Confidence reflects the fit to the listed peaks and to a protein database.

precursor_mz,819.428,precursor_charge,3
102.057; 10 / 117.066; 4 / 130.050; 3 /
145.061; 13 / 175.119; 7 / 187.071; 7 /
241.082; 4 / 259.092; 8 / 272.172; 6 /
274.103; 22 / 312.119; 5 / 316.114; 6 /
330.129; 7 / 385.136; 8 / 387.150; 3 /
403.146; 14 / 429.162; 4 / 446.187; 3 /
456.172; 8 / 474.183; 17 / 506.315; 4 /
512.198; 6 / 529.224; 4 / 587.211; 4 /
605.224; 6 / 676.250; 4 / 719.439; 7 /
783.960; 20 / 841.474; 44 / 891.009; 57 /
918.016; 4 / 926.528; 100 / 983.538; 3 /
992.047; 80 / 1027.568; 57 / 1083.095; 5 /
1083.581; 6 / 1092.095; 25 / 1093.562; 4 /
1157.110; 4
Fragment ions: 175.12 y1, 506.32 y8^2+, 719.44 y12^2+, 783.96 y13^2+, 841.47 y14^2+, 891.01 y15^2+, 926.53 y16^2+, 992.05 y17^2+, 1027.57 y18^2+, 1092.10 y19^2+, 145.06 b2, 274.10 b3, 403.15 b4, 474.18 b5, 605.22 b6, 918.02 y16-NH3^2+, 983.54 y17-NH3^2+, 1083.58 y19-NH3^2+, 385.14 b4-H2O, 456.17 b5-H2O, 587.21 b6-H2O, 117.07 a2, 446.19 a5, 187.07 internal-GE, 241.08 internal-EE-H2O, 259.09 internal-EE, 312.12 internal-EEA-H2O, 316.11 internal-GEE, 330.13 internal-EEA, 387.15 internal-GEEA, 102.06 immonium E
First choice: SGEEAMAVDEALLEWGRKPVLR (0.99)
PTMs: none
Elemental formula: C107H174N30O34S
Intensity explained: 93%
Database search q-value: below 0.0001
Protein: Lipoate-protein ligase A-like protein (Amuc_1526, B2ULG0)
Location: 27-48
Organism: Akkermansia muciniphila
Precursor neutral mass: 2455.262 Da
Residues the ladder does not order: S1-G2, A11-E14, W15-L21

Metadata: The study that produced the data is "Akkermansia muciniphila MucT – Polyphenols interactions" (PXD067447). The sample under study is from Akkermansia muciniphila ATCC BAA-835. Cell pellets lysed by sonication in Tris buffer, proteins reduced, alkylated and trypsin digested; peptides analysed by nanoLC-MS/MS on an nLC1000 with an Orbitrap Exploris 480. The sample: strain: MucT (ATCC BAA-835); material: cells; medium: basal medium; treatment: vehicle control; time: 21 h. Protease for the digest: trypsin. MS2 spectra: HCD, acquired on Orbitrap Exploris 480.